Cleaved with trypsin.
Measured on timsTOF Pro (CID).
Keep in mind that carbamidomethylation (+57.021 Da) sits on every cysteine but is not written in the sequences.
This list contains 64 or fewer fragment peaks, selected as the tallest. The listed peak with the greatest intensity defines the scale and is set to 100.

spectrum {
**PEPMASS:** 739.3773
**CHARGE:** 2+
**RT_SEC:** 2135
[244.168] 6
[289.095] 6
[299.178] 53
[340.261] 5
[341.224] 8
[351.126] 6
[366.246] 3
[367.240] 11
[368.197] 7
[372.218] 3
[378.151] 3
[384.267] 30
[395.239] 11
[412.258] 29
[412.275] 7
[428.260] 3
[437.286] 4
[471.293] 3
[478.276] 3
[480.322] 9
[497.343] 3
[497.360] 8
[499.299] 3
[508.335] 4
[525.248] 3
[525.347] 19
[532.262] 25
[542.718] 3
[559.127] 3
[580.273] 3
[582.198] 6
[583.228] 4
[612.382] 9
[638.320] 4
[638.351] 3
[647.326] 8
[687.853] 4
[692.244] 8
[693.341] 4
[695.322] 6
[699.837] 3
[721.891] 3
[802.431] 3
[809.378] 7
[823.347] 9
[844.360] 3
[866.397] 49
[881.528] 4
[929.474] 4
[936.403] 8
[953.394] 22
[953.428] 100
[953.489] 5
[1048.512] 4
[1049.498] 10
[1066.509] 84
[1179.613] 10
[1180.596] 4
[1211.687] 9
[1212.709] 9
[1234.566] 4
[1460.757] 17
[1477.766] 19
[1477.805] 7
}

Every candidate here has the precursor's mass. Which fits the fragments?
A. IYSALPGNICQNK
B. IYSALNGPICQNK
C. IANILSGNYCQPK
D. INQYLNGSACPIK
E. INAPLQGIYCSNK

C

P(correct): 99%
Fragment matches:
953.428,y8
1066.509,y9
299.178,b3
866.397,y7
384.267,a4
412.258,b4
532.262,y4
1477.766,precursor
525.347,b5
395.239,b4-NH3
1179.613,y10
1049.498,y9-NH3
612.382,b6
647.326,y11 2+
341.224,NIL internal
936.403,y8-NH3
809.378,y6
695.322,y5
244.168,y2
638.320,y11-H2O 2+
929.474,b9-NH3
1048.512,y9-H2O
525.248,y9-NH3 2+